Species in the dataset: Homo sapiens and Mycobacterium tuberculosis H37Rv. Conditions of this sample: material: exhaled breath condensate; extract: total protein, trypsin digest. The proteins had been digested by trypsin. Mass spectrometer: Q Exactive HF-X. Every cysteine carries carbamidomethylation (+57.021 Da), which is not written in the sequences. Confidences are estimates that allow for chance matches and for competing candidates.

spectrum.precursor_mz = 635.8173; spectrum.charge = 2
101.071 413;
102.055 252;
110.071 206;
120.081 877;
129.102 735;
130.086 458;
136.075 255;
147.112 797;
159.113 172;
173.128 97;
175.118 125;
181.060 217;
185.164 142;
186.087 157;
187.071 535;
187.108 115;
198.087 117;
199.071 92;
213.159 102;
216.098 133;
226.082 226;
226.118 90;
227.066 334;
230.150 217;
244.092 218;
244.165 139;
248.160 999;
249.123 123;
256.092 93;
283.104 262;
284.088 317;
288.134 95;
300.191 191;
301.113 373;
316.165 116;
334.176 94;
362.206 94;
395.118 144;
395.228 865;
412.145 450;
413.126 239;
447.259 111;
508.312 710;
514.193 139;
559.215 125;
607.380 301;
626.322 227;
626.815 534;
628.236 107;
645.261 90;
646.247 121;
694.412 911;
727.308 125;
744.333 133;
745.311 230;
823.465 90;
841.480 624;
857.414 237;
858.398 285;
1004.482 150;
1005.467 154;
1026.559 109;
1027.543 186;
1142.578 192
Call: QDGQFSVLFTK at M+1 - 0.65; QDGQ(deam)FSVLFTK - 0.25
Protein: Alpha-2-HS-glycoprotein (AHSG, P12763); Position in protein: 121-131
Explained peaks for the first candidate:
  101.071 a1+
  120.081 Imm-F
  129.102 y1-H2O+
  130.086 y1-NH3+
  147.112 y1+
  159.113 int(SV-CO)
  185.164 int(VL-CO)
  186.087 int(GQ)
  187.108 int(SV)
  213.159 int(VL)
  216.098 a2+
  226.082 b2-H2O+
  227.066 b2-NH3+
  230.150 y2-H2O+
  244.092 b2+
  248.160 y2+
  249.123 int(FT)
  283.104 b3-H2O+
  284.088 b3-NH3+
  300.191 int(SVL)
  301.113 b3+
  316.165 int(FSV-H2O)
  334.176 int(FSV)
  362.206 int(LFT)
  395.228 y3+
  412.145 b4-NH3+
  447.259 int(FSVL)
  508.312 y4+
  559.215 b5-NH3+
  607.380 y5+
  626.322 prec-H2O++
  626.815 prec-NH3++
  645.261 b6-H2O+
  646.247 b6-NH3+
  694.412 y6+
  744.333 b7-H2O+
  745.311 b7-NH3+
  823.465 y7-H2O+
  841.480 y7+
  857.414 b8-H2O+
  858.398 b8-NH3+
  1004.482 b9-H2O+
  1005.467 b9-NH3+
  1026.559 y9+